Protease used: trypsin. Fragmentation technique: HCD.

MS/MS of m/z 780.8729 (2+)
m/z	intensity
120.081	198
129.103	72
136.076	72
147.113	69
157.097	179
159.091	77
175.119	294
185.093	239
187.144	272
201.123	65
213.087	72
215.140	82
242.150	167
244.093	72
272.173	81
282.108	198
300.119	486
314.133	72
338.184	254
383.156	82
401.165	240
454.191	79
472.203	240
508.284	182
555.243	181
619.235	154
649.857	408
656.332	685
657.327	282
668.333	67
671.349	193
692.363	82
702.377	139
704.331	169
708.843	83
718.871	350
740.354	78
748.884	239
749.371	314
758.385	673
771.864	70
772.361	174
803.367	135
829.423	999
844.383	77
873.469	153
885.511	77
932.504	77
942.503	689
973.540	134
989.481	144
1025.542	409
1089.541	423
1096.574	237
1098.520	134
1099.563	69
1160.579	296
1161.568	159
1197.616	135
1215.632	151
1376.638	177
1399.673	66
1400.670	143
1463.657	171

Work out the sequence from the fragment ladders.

The precursor m/z of 780.8729 at charge 2+ translates to a neutral mass of 1559.731 Da.

y series, reading in from the C-terminus, initial value water plus a proton (19.018):
y1 175.119: +156.101 = R
y2 338.184: +163.065 = Y
y4 508.284: +170.100 = a gap that fits A + V, or G + L/I (order open)
y5 671.349: +163.065 = Y
y6 758.385: +87.036 = S
y7 829.423: +71.038 = A
y8 942.503: +113.080 = L/I
y9 1089.541: +147.038 = M(+15.99)
y10 1160.579: +71.038 = A
y12 1376.638: +216.059 = a gap that fits D + T, or E + S (order open)
y13 1463.657: +87.019 = S
From the final y ion to the whole peptide (MH+): 97.08 = P

b series | from N-terminus | start H+ (1.007):
b2 185.093: +184.086 = a gap that fits P + S (order open)
b3 300.119: +115.026 = D
b4 401.165: +101.046 = T
b5 472.203: +71.038 = A
b6 619.235: +147.032 = M(+15.99)
b8 803.367: +184.132 = a gap that fits A + L/I (order open)

That gives PSDTAM(ox)LASY[gap 170.100]YR; these steps do not settle the rest. L = Leu or Ile.

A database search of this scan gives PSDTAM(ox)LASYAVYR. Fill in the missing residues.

AV accounts for the 170.100 gap (calc. 170.106).
The peptide's calculated mass is 1559.729 Da.

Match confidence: 0.99
Assignments: [(175.119, "y1 +R"), (338.184, "y2 +Y"), (508.284, "y4 +AV"), (671.349, "y5 +Y"), (758.385, "y6 +S"), (829.423, "y7 +A"), (942.503, "y8 +L"), (1089.541, "y9 +M(ox)"), (1160.579, "y10 +A"), (1376.638, "y12 +DT"), (1463.657, "y13 +S"), (185.093, "b2 +PS"), (300.119, "b3 +D"), (401.165, "b4 +T"), (472.203, "b5 +A"), (619.235, "b6 +M(ox)"), (803.367, "b8 +LA"), (1025.542, "y9-CH4SO"), (1096.574, "y10-CH4SO"), (282.108, "b3-H2O"), (383.156, "b4-H2O"), (454.191, "b5-H2O"), (555.243, "b6-CH4SO"), (157.097, "a2"), (771.864, "prec-H2O++"), (772.361, "prec-NH3++"), (136.076, "immonium Y")]